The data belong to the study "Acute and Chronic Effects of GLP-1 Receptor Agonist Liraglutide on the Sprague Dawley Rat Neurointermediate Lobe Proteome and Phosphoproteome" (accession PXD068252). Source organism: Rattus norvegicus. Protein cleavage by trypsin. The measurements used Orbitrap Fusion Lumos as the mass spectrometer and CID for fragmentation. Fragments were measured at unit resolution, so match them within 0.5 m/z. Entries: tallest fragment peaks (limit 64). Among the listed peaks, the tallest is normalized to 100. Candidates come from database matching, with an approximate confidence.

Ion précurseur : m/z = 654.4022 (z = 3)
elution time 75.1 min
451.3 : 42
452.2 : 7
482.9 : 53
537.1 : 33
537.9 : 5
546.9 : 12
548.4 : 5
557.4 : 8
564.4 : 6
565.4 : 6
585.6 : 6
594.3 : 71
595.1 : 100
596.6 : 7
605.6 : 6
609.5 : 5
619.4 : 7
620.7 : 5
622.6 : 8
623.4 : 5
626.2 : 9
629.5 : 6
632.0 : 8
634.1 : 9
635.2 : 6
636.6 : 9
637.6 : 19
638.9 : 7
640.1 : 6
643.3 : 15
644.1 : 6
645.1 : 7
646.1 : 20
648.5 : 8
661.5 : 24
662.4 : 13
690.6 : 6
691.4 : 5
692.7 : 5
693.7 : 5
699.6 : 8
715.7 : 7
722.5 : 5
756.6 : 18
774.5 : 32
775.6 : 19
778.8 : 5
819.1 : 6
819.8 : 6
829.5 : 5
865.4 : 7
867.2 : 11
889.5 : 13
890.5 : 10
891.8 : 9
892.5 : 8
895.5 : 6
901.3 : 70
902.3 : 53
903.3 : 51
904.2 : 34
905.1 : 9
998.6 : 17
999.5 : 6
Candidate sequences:
1) (+304.21)-K(+304.21)YGDDLPIK(+304.21)	near certain, 99%
Molecular formula: C72[13C]21H152N14[15N]6O24
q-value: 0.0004
Protein match: Exonuclease 3'-5' domain-containing protein 2 (Exd2, B2GUW4)
Observed mass: 1960.185 Da
Order not fixed by the main ion series: K1-D4
Assigned peaks:
451.3 → y1
452.2 → y1 M+1
537.1 → b4²⁺
564.4 → y2
594.3 → b5²⁺
648.5 → precursor-H2O³⁺
661.5 → y3
662.4 → y3 M+1
699.6 → b7²⁺
774.5 → y4
775.6 → y4 M+1
889.5 → y5